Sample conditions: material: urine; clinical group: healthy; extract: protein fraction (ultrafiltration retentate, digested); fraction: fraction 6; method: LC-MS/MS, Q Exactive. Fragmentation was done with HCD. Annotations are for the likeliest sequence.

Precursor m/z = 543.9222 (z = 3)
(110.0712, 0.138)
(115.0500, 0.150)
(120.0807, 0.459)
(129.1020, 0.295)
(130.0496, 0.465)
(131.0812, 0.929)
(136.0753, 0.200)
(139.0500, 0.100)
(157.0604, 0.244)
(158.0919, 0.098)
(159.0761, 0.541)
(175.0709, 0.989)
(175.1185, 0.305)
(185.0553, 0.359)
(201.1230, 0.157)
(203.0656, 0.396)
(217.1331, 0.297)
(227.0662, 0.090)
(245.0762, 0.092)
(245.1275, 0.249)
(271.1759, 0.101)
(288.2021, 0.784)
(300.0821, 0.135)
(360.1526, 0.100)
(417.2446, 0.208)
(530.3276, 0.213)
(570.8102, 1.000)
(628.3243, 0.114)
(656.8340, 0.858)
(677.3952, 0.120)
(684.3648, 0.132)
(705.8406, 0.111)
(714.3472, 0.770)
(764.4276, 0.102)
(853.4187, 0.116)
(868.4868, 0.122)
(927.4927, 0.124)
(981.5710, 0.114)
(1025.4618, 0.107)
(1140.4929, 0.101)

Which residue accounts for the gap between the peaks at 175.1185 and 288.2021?
The gap equals 113.0836 and corresponds to leucine or isoleucine (L/I), which has a residue mass of 113.0841.

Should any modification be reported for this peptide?
No reportable modification.

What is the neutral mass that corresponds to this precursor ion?
1628.745 Da, the result of (m/z minus 1.00728) times 3.

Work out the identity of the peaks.
- 175.1185: y1+ +R
- 288.2021: y2+ +L
- 417.2446: y3+ +E
- 530.3276: y4+ +L
- 677.3952: y5+ +F
- 764.4276: y6+ +S
- 927.4927: y7+ +Y
- 570.8102: y9++ +GR
- 628.3243: y10++ +D
- 656.8340: y11++ +G
- 714.3472: y12++ +D
- 203.0656: b2+ +DS
- 158.0919: y1-NH3+
- 271.1759: y2-NH3+
- 705.8406: y12-NH3++
- 185.0553: b2-H2O+
- 300.0821: b3-H2O+
- 175.0709: a2+
- 120.0807: Imm-F
- 136.0753: Imm-Y

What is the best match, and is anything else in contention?
DSDGDGRYSFLELR (confident)

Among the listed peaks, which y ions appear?
y1, y2, y3, y4, y5, y6, y7, y9, y10, y11 and y12.

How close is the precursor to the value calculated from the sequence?
Theory gives m/z 543.9216; the error is then +1.0 ppm.

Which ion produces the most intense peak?
Ion y9++ is the peak at m/z 570.8102: the last 9 residues (GRYSFLELR), charge 2+.